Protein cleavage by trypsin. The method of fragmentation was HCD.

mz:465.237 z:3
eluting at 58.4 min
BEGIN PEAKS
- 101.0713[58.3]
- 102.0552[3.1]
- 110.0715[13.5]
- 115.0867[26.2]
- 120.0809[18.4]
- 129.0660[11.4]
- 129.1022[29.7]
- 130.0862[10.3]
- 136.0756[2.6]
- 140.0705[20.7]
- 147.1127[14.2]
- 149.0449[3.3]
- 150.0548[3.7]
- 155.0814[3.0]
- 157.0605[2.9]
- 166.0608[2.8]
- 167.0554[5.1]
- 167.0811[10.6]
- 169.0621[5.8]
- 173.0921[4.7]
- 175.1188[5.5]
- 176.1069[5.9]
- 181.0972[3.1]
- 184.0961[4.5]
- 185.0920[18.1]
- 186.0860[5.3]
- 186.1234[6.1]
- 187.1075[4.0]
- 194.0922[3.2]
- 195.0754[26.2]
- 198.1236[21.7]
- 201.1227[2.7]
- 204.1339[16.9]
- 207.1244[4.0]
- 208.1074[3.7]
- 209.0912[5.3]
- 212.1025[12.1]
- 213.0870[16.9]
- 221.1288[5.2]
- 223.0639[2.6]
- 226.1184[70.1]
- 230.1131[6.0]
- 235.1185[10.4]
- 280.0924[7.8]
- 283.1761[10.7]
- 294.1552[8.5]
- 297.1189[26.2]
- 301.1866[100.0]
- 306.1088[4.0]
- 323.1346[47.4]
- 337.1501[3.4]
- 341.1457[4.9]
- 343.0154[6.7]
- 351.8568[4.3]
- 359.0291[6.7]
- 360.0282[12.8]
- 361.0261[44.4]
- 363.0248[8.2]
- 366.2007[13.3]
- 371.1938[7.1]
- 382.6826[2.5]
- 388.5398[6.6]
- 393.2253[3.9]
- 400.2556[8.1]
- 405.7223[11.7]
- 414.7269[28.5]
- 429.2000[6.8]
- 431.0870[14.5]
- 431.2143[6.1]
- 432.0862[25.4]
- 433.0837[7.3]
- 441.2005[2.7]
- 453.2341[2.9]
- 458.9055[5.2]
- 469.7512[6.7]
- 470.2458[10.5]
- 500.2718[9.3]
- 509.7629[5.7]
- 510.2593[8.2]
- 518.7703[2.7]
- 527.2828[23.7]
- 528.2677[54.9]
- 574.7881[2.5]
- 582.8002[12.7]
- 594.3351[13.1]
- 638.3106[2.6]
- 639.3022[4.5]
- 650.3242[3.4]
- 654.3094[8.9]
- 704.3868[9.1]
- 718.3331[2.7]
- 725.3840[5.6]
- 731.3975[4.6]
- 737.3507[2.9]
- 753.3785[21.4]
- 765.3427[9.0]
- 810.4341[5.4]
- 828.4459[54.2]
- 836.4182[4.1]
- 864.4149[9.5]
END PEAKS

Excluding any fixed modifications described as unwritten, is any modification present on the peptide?
Yes, the peptide bears cyclisation to pyroglutamate on the N-terminus.

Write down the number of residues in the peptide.
13 residues.

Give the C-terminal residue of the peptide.
K (lysine).

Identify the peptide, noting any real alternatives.
(pyro)-QTQPQPHGHVPGK [99%]

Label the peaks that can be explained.
- 147.1127: y1
- 204.1339: y2
- 301.1866: y3
- 400.2556: y4
- 594.3351: y6
- 731.3975: y7
- 366.2007: y7^2
- 828.4459: y8
- 414.7269: y8^2
- 527.2828: y10^2
- 351.8568: y10^3
- 213.0870: b2
- 341.1457: b3
- 429.2000: b8^2
- 129.1022: y1-H2O
- 130.0862: y1-NH3
- 186.1234: y2-H2O
- 187.1075: y2-NH3
- 283.1761: y3-H2O
- 470.2458: y9-NH3^2
- 518.7703: y10-NH3^2
- 582.8002: y11-NH3^2
- 195.0754: b2-H2O
- 323.1346: b3-H2O
- 185.0920: a2
- 294.1552: internal GHV
- 431.2143: internal HGHV
- 528.2677: internal PHGHV
- 654.3094: internal PQPHGH
- 101.0713: Imm-Q
- 110.0715: Imm-H